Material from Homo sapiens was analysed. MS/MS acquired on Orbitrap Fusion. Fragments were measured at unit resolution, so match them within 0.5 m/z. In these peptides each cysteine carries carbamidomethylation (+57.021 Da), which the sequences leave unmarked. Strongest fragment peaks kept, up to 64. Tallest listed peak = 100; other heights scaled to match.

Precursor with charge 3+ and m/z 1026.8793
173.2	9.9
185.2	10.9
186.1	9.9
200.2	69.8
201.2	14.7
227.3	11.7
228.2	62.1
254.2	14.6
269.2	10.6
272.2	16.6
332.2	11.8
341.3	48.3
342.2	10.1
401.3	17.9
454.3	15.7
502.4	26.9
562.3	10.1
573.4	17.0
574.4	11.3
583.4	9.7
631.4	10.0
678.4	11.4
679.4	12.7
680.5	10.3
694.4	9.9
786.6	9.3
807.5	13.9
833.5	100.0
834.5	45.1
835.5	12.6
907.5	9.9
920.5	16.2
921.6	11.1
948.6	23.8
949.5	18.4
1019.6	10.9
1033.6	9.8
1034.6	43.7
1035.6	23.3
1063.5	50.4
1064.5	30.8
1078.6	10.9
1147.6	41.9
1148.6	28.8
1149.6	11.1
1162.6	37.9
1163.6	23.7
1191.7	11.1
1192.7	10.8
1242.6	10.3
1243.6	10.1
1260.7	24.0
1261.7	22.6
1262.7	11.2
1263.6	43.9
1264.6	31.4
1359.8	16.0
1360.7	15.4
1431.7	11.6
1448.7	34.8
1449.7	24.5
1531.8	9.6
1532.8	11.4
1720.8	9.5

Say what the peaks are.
{"254.2": "y2 +VK(+8)", "401.3": "y3 +F", "502.4": "y4 +T", "573.4": "y5 +A", "833.5": "y7 +PY", "948.6": "y8 +D", "1063.5": "y9 +D", "1162.6": "y10 +V", "1263.6": "y11 +T", "1448.7": "y13 +GQ", "228.2": "b2 +NI", "341.3": "b3 +I", "454.3": "b4 +L", "583.4": "b5 +E", "1034.6": "b9", "1147.6": "b10 +I", "1260.7": "b11 +L", "1359.8": "b12 +V", "1531.8": "b14 +GD", "1431.7": "y13-NH3", "1078.6": "y20-H2O 2+", "694.4": "b6-H2O", "200.2": "a2", "834.5": "y7 M+1", "949.5": "y8 M+1", "1035.6": "b9 M+1", "1064.5": "y9 M+1", "1148.6": "b10 M+1", "1163.6": "y10 M+1", "1261.7": "b11 M+1", "1264.6": "y11 M+1", "1360.7": "b12 M+1", "1449.7": "y13 M+1", "1532.8": "b14 M+1"}

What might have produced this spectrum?
NIILEEGK(+8)EILVGDVGQTVDDPYATFVK(+8)
Confidence: 99%
Other contenders: none in contention

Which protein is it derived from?
Cofilin-1 (CFL1, P23528), residues 46 to 73.

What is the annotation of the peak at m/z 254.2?
The peak at m/z 254.2 is the ion y2, which here means the last 2 residues (VK), charge 1+.

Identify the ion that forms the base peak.
You are looking at y7 at m/z 833.5, which corresponds to the last 7 residues (PYATFVK), charge 1+.

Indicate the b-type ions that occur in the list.
b2, b3, b4, b5, b9, b10, b11, b12 and b14.